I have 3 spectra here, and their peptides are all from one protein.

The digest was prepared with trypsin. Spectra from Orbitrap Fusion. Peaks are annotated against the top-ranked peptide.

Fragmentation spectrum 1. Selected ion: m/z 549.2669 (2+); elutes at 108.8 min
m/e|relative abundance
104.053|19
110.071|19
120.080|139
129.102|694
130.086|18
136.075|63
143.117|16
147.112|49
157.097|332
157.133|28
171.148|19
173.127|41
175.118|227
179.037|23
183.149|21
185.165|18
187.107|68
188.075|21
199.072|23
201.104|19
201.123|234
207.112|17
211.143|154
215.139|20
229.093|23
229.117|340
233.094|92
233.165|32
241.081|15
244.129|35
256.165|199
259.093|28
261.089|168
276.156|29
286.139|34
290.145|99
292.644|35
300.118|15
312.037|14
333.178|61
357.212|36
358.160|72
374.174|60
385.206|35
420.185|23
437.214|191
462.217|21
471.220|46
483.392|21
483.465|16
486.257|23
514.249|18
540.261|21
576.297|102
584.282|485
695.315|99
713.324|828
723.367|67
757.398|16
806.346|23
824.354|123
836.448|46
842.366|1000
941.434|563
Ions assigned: {"y1 +R": 175.118, "y2 +D": 290.145, "y3 +F": 437.214, "y4 +F": 584.282, "y4²⁺": 292.644, "y5 +E": 713.324, "y6 +E": 842.366, "y7 +V": 941.434, "y7²⁺": 471.220, "b2 +GV": 157.097, "b3 +V": 256.165, "b4 +E": 385.206, "b5 +E": 514.249, "y3-NH3": 420.185, "y5-H2O": 695.315, "y6-H2O": 824.354, "y7-H2O²⁺": 462.217, "a2": 129.102, "a4": 357.212, "a5": 486.257, "p-H2O²⁺": 540.261, "int(VE-CO)": 201.123, "int(VE)": 229.117, "int(EE-H2O)": 241.081, "int(EE)": 259.093, "int(VEE)": 358.160, "imm F": 120.080}
What it could be:
- GVVEEFFDR (99%)

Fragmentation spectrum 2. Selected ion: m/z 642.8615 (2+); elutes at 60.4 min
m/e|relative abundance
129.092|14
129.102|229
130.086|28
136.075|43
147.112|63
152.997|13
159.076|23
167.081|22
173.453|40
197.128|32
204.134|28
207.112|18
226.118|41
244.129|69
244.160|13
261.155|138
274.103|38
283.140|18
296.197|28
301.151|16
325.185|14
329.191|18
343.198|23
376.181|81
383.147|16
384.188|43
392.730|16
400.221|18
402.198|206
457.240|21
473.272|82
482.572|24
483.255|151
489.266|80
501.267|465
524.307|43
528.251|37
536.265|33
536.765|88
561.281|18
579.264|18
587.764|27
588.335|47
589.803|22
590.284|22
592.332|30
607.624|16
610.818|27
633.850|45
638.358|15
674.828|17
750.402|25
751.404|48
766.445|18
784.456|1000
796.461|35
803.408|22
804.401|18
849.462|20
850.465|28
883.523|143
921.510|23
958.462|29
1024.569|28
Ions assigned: {"y1 +K": 147.112, "y2 +G": 204.134, "y3 +G": 261.155, "y4 +D": 376.181, "y5 +L": 489.266, "y6 +V": 588.335, "y8 +PV": 784.456, "y8²⁺": 392.730, "y9 +V": 883.523, "y12²⁺ +GDK": 592.332, "b2 +TG": 159.076, "b3 +D": 274.103, "b4 +K": 402.198, "b5 +V": 501.267, "b8 +PVV": 796.461, "b10 +LD": 1024.569, "y1-H2O": 129.102, "y1-NH3": 130.086, "y3-NH3": 244.129, "y8-H2O": 766.445, "b4-H2O": 384.188, "b5-H2O": 483.255, "a5": 473.272, "p-H2O²⁺": 633.850, "int(VP)": 197.128, "int(VPV)": 296.197, "int(GDK)": 301.151, "int(DKV)": 343.198, "int(GDKV)": 400.221, "int(PVVLD)": 524.307}
What it could be:
- TGDKVPVVLDGGK (99%)

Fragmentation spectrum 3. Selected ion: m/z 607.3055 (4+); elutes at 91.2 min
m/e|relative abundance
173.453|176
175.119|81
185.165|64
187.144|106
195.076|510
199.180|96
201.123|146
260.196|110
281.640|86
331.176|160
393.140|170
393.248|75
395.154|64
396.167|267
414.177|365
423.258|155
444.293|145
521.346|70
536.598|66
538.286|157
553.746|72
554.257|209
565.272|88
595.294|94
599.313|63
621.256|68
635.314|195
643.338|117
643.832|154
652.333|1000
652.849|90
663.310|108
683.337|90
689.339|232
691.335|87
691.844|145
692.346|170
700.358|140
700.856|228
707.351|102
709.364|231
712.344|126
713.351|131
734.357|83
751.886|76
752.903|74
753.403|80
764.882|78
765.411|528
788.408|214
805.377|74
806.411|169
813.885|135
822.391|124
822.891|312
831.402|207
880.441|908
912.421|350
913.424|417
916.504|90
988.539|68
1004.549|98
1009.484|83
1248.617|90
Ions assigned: {"y2 +LK": 260.196, "y3 +Y": 423.258, "y4 +D": 538.286, "y5 +N": 652.333, "y6 +I": 765.411, "y7 +D": 880.441, "y8 +E": 1009.484, "b3 +EFH": 414.177, "b6 +PPV": 707.351, "b7 +V": 806.411, "b13²⁺": 709.364, "b15²⁺ +ED": 831.402, "b3-H2O": 396.167, "b6-H2O": 689.339, "b7-H2O": 788.408, "b8-H2O": 916.504, "b12-H2O²⁺": 643.338, "b12-NH3²⁺": 643.832, "b13-H2O²⁺": 700.358, "b13-NH3²⁺": 700.856, "b14-H2O²⁺": 764.882, "b15-H2O²⁺": 822.391, "b15-NH3²⁺": 822.891, "int(NDY)": 393.140, "int(PPVV)": 393.248, "int(PPVVK)": 521.346}
What it could be:
- EFHPPVVKPTGNNEDINDYLK (99%)

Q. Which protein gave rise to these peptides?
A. Phenylalanine--tRNA ligase beta subunit (pheT, C0D4Q7, [Clostridium] asparagiforme).

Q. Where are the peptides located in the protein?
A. TGDKVPVVLDGGK (87-99), EFHPPVVKPTGNNEDINDYLK (203-223), GVVEEFFDR (629-637).

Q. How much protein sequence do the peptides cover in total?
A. Out of 807 residues, 43; that is 5%.